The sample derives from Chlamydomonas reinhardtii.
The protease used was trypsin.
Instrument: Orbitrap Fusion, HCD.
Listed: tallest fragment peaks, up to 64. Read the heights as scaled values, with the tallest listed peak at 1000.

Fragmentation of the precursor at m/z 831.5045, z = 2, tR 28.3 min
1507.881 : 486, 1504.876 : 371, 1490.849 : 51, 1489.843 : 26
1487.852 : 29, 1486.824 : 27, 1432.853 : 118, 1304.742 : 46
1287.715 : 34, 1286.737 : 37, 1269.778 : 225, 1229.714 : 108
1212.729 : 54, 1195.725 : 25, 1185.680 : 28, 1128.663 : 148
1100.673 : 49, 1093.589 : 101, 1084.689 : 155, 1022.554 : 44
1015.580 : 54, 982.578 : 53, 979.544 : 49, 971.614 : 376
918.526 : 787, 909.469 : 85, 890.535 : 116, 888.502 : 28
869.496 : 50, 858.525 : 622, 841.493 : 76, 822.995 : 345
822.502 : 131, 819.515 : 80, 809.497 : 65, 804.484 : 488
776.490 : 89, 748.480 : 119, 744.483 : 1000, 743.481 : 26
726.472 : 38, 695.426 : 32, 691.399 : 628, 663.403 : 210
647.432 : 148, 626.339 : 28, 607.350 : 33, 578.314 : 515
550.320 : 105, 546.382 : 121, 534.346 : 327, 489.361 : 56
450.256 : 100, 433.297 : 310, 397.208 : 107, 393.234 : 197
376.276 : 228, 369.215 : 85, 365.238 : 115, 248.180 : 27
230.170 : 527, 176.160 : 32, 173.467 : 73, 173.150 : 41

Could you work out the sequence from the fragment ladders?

Precursor record: m/z 831.5045 | charge 2+ | neutral mass 1660.994 Da.

y ions: C-terminus first, starting mass water plus a proton (19.018):
y1 376.276: +357.258 = K(+229.16)
y2 433.297: +57.021 = G
y3 534.346: +101.049 = T
y4 647.432: +113.086 = L/I
y5 744.483: +97.051 = P
y6 858.525: +114.042 = N
y7 971.614: +113.089 = L/I
y8 1084.689: +113.075 = L/I
y10 1269.778: +185.089 = tentatively A + N, or G + Q, order unknown
Step from the last y ion to MH+: 392.22 = Y with the terminal +229.16

With a proton (1.007) as the starting point, the b ladder from the N-terminus reads:
b1 393.234: +392.227 = Y with the terminal +229.16
b2 450.256: +57.022 = G
b3 578.314: +128.058 = Q
b4 691.399: +113.085 = L/I
b5 804.484: +113.085 = L/I
b6 918.526: +114.042 = N
b7 1015.580: +97.054 = P
b8 1128.663: +113.083 = L/I
b9 1229.714: +101.051 = T
b10 1286.737: +57.023 = G
Taking water and the last b ion from MH+ leaves 357.25 = K(+229.16)

The spectrum is assigned to [TMT6plex]-YGQIINPLTGK[TMT6plex], calculated mass 1660.992 Da. Telling L from I takes more than these masses.

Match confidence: 0.99
Interpreted peaks:
mz,ion
376.276,y1
433.297,y2
534.346,y3
647.432,y4
744.483,y5
858.525,y6
971.614,y7
1084.689,y8
1269.778,y10
393.234,b1
450.256,b2
578.314,b3
691.399,b4
804.484,b5
918.526,b6
1015.580,b7
1128.663,b8
1229.714,b9
1286.737,b10
726.472,y5-H2O
841.493,y6-NH3
1195.725,y9-NH3
365.238,a1
550.320,a3
663.403,a4
776.490,a5
890.535,a6
1100.673,a8
822.502,precursor-H2O^2
822.995,precursor-NH3^2
369.215,PLTG internal
230.170,tag ion